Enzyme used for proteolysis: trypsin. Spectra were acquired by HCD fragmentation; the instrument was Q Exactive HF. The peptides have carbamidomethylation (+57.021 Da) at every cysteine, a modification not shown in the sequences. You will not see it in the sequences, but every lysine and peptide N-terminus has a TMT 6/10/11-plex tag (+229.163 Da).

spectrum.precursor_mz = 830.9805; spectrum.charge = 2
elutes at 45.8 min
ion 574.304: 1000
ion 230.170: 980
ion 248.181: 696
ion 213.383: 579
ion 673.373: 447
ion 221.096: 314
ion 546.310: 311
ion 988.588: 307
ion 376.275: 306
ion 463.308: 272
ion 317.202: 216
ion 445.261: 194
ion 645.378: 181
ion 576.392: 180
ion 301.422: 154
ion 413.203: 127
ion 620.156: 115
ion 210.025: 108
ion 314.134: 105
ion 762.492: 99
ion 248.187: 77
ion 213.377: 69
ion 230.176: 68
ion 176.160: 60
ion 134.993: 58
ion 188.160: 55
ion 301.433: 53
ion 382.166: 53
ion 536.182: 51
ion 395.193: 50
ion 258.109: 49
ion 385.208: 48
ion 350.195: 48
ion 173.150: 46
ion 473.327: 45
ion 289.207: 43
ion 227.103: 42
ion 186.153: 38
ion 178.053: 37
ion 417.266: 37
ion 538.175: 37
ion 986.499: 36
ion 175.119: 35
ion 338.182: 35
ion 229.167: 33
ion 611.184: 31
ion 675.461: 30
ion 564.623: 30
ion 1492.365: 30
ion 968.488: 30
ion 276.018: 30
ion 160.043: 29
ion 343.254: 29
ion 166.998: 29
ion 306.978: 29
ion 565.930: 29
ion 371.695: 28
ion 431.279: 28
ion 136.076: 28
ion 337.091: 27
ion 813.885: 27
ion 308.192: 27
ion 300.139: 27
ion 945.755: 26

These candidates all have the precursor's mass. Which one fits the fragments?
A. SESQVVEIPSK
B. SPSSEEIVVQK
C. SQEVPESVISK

Option: C; peptide: SQEVPESVISK. For the b and y ions, the match counts are 3 for A, 2 for B and 11 for C.

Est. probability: 99%
Annotation: 574.304 b3, 230.170 intact tag, 673.373 b4, 546.310 a3, 988.588 y7, 376.275 y1, 463.308 y2, 317.202 b1, 445.261 b2, 645.378 a4, 576.392 y3, 413.203 int. VPES, 314.134 int. PES, 762.492 y5, 258.109 int. QE, 289.207 a1, 227.103 int. PE, 417.266 a2, 986.499 b7, 675.461 y4, 968.488 b7-18